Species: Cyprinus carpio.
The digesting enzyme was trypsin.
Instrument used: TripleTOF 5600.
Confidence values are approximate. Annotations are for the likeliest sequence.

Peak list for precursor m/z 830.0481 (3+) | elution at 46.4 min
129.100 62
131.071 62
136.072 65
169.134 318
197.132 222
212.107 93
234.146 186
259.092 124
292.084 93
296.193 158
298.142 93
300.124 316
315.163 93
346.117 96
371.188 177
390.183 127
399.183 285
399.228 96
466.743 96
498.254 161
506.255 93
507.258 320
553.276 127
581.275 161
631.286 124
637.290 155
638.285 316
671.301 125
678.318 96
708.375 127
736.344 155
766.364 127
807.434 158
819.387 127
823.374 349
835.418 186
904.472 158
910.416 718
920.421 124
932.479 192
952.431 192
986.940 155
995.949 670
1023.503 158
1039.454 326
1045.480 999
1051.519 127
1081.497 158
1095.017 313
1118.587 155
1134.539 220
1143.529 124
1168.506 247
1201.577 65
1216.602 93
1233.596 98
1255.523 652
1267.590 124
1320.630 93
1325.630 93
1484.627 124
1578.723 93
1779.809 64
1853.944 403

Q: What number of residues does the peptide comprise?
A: Peptide length = 22 residues.

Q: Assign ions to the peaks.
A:
234.146	y(2) +SK
507.258	y(4) +C[+57.0215]L
766.364	y(6) +QM
823.374	y(7) +G
910.416	y(8) +S
1039.454	y(9) +E
1168.506	y(10) +E
1255.523	y(11) +S
952.431	y(16)^2
995.949	y(17)^2 +S
1045.480	y(18)^2 +V
1095.017	y(19)^2 +V
1143.529	y(20)^2 +P
300.124	b(3) +SDP
399.183	b(4) +V
498.254	b(5) +V
1134.539	b(10)
1233.596	b(11) +V
1320.630	b(12) +S
1578.723	b(14) +EE
986.940	y(17)-H2O^2
1216.602	b(11)-NH3
259.092	internal EE

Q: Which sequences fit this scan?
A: SDPVVSYRETVSEESGQMC[+57.0215]LSK, 99%

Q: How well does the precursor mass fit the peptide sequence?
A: Taking 830.0492 as the calculated m/z, the error equals -1.3 ppm.

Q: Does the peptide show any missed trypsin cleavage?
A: Missed cleavage count: 1; located after R8.